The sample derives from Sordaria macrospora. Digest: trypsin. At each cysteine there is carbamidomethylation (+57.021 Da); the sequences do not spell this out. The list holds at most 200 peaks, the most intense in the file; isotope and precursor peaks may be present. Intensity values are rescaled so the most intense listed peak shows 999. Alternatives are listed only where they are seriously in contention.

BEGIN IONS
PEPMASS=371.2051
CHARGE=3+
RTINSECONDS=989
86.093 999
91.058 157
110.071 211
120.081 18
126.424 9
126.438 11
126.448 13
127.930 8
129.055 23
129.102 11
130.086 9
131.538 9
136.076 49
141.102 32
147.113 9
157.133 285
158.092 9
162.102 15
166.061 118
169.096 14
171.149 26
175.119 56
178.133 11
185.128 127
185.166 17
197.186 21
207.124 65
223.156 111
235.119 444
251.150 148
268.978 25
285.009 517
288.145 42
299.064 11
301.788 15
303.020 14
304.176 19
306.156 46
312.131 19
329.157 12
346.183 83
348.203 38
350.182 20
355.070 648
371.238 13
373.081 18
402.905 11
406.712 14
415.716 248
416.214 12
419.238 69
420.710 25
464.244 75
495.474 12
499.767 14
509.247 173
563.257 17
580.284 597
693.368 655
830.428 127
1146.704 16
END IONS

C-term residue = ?
Arginine, i.e. R.

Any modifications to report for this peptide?
Modifications to report: none.

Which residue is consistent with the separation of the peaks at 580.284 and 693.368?
Observed difference: 113.084. Matching residue: leucine or isoleucine (L/I). Residue mass: 113.084.

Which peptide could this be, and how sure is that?
  IAPHLAYGNR (99%)

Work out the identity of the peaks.
y1 = 175.119; y3 = 346.183; y4 = 509.247; y5 = 580.284; y6 = 693.368; y7 = 830.428; y7^2 = 415.716; y8^2 = 464.244; y9^2 = 499.767; b2 = 185.128; b4 = 419.238; y1-17 = 158.092; y3-17 = 329.157; y5-17 = 563.257; a2 = 157.133; int(AP-28) = 141.102; int(AP) = 169.096; int(PH-28) = 207.124; int(HL-28) = 223.156; int(PH) = 235.119; int(HL) = 251.150; int(APH) = 306.156; int(PHL) = 348.203; imm(H) = 110.071; imm(Y) = 136.076; y7^2 13C = 416.214

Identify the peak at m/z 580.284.
The ion at m/z 580.284 is y5, corresponding to the last 5 residues (AYGNR), charge 1+.

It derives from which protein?
peptidylprolyl isomerase (SMACR_04446, A0A8S8ZUN0), residues 139 to 148.

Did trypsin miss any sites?
Zero missed sites.

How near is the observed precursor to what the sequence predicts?
Theory gives m/z 371.2051; the error is then 0.0 ppm.